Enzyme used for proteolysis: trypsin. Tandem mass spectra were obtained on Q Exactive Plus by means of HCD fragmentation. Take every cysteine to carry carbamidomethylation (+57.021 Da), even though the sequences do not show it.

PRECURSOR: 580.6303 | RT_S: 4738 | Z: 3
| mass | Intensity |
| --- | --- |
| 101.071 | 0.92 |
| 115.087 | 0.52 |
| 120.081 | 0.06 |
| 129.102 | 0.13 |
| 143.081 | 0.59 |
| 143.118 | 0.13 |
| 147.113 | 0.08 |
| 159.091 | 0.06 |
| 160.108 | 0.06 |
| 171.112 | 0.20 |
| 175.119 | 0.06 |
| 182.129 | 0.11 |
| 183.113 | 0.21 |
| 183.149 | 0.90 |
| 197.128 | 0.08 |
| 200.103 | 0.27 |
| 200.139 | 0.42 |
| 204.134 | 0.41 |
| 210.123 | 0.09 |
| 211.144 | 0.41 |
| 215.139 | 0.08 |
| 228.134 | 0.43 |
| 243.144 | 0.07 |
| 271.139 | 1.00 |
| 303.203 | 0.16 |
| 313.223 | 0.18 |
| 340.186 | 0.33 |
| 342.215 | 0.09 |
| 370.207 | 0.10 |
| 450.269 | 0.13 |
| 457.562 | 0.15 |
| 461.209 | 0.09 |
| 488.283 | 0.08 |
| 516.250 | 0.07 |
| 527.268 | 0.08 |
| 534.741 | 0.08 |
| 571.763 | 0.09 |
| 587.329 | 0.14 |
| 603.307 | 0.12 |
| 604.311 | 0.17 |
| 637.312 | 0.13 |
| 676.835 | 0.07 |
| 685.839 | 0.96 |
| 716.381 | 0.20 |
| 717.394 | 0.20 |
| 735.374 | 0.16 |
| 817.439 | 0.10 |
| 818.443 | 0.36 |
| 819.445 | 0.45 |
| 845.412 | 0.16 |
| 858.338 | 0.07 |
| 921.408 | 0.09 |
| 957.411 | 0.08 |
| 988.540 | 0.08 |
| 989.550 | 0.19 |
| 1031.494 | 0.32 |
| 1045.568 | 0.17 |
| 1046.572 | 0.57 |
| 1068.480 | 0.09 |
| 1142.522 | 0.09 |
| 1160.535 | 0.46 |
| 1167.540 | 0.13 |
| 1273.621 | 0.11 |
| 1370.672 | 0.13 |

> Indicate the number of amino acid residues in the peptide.
Its length is 15 residues.

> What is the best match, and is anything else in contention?
AAQVPIEWEEHFVGK
ID confidence: confident

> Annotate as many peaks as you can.
b3: 271.139
y11++: 685.839
imm Q: 101.071
int(PI-CO): 183.149
b2: 143.081
a2: 115.087
y9: 1160.535
y2: 204.134
int(PI): 211.144
int(PIE): 340.186
y8: 1031.494
int(AQ): 200.103
y7: 845.412
y3: 303.203
y12++: 735.374
y5: 587.329
y10++: 637.312
y1-H2O: 129.102
y4: 450.269
y11: 1370.672
y10: 1273.621
b4: 370.207
y9-H2O++: 571.763
y9-H2O: 1142.522
a4: 342.215
y1: 147.113
int(VP): 197.128
y8++: 516.250
y11-H2O++: 676.835
a3: 243.144
imm F: 120.081
imm W: 159.091
Apparently also in the isolation window: IGGLTLDELAR, 2+, precursor 579.33. Ions: b2 171.112, y1 175.119, b3 228.134, y4 488.283, y5 603.307, y7 817.439